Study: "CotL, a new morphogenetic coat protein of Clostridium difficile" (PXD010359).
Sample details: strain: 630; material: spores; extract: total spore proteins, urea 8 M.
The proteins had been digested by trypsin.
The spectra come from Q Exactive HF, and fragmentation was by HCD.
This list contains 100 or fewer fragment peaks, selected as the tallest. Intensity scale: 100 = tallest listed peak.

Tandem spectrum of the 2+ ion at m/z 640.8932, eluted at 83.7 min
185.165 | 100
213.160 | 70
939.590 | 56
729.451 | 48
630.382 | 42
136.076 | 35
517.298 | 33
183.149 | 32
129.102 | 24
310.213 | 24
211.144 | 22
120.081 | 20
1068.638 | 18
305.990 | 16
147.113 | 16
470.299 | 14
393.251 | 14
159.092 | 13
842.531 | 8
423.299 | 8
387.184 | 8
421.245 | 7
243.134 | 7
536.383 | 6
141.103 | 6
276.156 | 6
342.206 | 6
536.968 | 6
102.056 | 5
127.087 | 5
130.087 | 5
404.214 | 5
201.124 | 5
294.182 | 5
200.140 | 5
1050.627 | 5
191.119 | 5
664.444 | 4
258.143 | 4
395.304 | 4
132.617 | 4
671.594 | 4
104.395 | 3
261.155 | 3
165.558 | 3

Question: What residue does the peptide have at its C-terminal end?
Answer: Lysine, written K.

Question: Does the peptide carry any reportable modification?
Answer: No modifications to list.

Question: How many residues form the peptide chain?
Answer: 11 residues long.

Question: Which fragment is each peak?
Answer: y1 +K at 147.113 | y2 +E at 276.156 | y3 +Q at 404.214 | y4 +L at 517.298 | y5 +I at 630.382 | y6 +V at 729.451 | y7 +I at 842.531 | y8 +P at 939.590 | y8++ at 470.299 | y9 +E at 1068.638 | b2 +VL at 213.160 | b3 +E at 342.206 | y1-H2O at 129.102 | y1-NH3 at 130.087 | y2-H2O at 258.143 | y3-NH3 at 387.184 | y9-H2O at 1050.627 | b4-H2O at 421.245 | a2 at 185.165 | int. PI-CO at 183.149 | int. PI at 211.144 | int. LE at 243.134 | int. PIV at 310.213 | int. PIVI at 423.299 | int. PIVIL at 536.383 | int. PIVILQ at 664.444 | immonium E at 102.056

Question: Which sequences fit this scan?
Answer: VLEPIVILQEK - 99%

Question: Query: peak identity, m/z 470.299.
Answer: m/z 470.299 = y8++; the last 8 residues (PIVILQEK), charge 2+.